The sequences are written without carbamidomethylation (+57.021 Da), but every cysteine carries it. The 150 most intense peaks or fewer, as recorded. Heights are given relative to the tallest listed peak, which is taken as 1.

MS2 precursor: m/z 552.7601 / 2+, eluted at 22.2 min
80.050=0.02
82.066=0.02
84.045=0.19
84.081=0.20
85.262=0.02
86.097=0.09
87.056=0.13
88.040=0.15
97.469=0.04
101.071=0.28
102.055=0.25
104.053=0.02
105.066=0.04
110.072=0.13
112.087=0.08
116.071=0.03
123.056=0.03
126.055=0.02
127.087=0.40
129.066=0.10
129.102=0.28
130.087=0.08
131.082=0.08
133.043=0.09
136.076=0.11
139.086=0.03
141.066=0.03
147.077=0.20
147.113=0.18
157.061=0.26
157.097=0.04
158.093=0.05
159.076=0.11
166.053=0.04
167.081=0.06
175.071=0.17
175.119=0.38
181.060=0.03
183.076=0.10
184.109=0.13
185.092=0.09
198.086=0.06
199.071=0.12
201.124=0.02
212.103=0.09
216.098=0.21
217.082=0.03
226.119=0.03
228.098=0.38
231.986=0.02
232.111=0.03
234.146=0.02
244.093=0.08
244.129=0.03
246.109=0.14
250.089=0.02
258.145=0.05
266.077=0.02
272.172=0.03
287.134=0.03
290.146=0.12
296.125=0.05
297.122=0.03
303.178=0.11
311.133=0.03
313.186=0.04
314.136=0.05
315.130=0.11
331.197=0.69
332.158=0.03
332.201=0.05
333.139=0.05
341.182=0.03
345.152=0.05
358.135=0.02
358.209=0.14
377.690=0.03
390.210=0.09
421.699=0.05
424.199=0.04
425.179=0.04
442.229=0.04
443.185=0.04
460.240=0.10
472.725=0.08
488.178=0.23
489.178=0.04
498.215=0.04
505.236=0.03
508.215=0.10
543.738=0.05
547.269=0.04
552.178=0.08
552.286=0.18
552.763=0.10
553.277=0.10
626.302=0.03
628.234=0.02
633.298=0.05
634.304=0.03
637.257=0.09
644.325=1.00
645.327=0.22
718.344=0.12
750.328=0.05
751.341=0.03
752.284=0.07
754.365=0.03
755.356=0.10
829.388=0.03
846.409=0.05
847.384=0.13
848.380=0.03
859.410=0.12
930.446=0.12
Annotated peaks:
84.05	immonium E-H2O
84.08	immonium K-NH3
101.07	immonium Q
102.06	immonium E
129.10	y1-H2O+
130.09	y1-NH3+
147.08	a2+
147.11	y1+
157.06	b2-H2O+
175.07	b2+
228.10	b3-H2O+
234.15	y2+
246.11	b3+
287.13	int(ASQ)
296.13	int(PSE-H2O)
313.19	y3-H2O+
314.14	int(PSE)
315.13	b4-H2O+
331.20	y3+
332.20	y3+ M+1
333.14	b4+
377.69	y7-H2O++
421.70	y8-NH3++
442.23	y4-H2O+
443.19	b5-H2O+
460.24	y4+
498.22	int(PSEPS)
547.27	y5+
552.76	p++
626.30	y6-H2O+
644.33	y6+
645.33	y6+ M+1
754.37	y7-H2O+
755.36	y7-NH3+
859.41	y8+
930.45	y9+
Likeliest peptide: SSASQPSEPSK
Probability: 0.99
Mods: none | Matched intensity: 50% | Backbone bonds with an ion: 9 of 10 | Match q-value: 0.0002 | From protein: Phospholipase DDHD1 (Ddhd1, Q80YA3) | Residues: 415-425 | Stretches of unproven order: none

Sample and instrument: Species of origin: Mus musculus. Recorded for this sample: genotype: wild type. Enzymatic digestion was performed using trypsin. Mass spectrometer Q Exactive Plus, fragmentation HCD.